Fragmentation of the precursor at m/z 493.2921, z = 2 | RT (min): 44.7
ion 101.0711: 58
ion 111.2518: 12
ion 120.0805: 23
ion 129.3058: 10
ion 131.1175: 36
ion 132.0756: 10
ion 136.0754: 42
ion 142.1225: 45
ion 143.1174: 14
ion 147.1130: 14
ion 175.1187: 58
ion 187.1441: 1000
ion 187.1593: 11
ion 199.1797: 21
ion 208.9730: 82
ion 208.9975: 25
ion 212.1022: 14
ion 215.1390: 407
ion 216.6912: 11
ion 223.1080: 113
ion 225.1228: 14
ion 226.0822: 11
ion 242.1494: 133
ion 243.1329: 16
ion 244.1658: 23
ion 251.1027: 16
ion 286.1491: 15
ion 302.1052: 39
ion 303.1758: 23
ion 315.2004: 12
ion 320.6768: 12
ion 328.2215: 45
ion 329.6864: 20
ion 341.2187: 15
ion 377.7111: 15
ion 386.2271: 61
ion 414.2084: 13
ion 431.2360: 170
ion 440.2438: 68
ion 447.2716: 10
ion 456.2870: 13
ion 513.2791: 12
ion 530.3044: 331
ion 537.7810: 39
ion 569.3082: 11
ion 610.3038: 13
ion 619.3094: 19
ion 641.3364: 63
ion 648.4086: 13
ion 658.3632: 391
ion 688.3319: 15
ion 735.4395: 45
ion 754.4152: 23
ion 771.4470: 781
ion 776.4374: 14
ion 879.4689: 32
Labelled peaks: 175.1187 y(1), 303.1758 y(2), 431.2360 y(3), 530.3044 y(4), 658.3632 y(5), 329.6864 y(5)^2, 771.4470 y(6), 386.2271 y(6)^2, 215.1390 b(2), 328.2215 b(3), 286.1491 y(2)-NH3, 414.2084 y(3)-NH3, 513.2791 y(4)-NH3, 641.3364 y(5)-NH3, 754.4152 y(6)-NH3, 377.7111 y(6)-NH3^2, 187.1441 a(2), 242.1494 int. LQ, 341.2187 int. LQV, 101.0711 immonium Q
Peptide: TILQVQQR (0.99)
Formula: C42H76N14O13; Mass error: -2.0 ppm; Explained intensity: 80%; Cleavages seen: 6 of 7; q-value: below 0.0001; Source protein: Peptidase S41 (BSQ49_06310, A0A3Q8C9M8); Location: 276-283; Measured neutral mass: 984.570 Da

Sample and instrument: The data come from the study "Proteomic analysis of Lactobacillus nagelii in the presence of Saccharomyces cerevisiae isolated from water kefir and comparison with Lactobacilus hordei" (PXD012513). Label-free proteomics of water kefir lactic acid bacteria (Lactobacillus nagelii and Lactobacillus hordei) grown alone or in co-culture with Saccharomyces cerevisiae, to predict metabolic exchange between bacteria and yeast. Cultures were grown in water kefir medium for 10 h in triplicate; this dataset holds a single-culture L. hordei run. Sample details: organism: Liquorilactobacillus hordei; strain: TMW 1.1822; material: whole culture cells; treatment: none (single culture); time: 10 hour; medium: water kefir medium. The digesting enzyme was trypsin. Spectra were recorded on Q Exactive HF using HCD fragmentation.